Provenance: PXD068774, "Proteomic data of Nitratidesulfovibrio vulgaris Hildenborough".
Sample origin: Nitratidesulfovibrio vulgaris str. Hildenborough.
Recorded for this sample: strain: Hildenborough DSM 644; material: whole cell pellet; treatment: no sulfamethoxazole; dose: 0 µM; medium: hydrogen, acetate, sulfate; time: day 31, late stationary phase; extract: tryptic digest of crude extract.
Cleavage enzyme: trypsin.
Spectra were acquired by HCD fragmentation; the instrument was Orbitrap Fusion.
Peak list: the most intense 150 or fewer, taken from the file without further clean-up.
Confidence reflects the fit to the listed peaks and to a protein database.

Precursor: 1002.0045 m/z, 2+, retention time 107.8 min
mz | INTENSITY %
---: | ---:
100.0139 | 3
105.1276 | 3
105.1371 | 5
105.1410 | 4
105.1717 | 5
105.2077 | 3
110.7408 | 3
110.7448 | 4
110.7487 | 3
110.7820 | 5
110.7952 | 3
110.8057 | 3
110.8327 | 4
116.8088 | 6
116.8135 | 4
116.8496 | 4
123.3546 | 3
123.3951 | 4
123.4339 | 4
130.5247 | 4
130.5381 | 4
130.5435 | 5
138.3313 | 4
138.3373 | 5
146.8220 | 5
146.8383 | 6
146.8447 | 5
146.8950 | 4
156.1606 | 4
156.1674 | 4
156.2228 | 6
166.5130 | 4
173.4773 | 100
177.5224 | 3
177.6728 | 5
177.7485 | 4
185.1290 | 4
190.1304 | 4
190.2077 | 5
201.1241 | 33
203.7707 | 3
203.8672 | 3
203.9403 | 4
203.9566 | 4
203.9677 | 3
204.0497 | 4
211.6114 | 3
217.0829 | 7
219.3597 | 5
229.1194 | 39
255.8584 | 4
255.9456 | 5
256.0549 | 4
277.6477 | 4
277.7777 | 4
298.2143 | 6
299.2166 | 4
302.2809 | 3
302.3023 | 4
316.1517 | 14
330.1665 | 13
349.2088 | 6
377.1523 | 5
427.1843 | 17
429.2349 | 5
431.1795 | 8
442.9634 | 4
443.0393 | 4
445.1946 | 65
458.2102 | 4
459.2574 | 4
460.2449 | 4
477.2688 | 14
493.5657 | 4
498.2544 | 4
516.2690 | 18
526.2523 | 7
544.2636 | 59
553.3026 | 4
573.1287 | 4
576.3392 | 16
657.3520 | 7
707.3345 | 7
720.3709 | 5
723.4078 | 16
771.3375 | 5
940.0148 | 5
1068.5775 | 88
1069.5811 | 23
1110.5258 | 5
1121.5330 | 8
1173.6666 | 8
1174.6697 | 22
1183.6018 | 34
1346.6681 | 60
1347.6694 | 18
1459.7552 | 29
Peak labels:
349.2088 y3 +TTK
477.2688 y4 +Q
576.3392 y5 +V
723.4078 y6 +F
1068.5775 y9 +PTF
1183.6018 y10 +D
1346.6681 y11 +Y
1459.7552 y12 +I
229.1194 b2 +DI
330.1665 b3 +T
445.1946 b4 +D
544.2636 b5 +V
657.3520 b6 +I
459.2574 y4-H2O
460.2449 y4-NH3
427.1843 b4-H2O
526.2523 b5-H2O
201.1241 a2
516.2690 a5
217.0829 int. TD
316.1517 int. TDV
429.2349 int. ITDV
720.3709 int. PTFFVQ
1069.5811 y9 13C
1347.6694 y11 13C
Putative peptide: DITDVIYDPTFFVQTTK
Assignment confidence: 0.99
PTMs: none | Chemical formula: C93H139N19O30 | Precursor mass error: +0.5 ppm | Intensity explained: 59% | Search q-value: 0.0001 | Order not shown by the fragments: D1-I2, P9-F11, T15-K17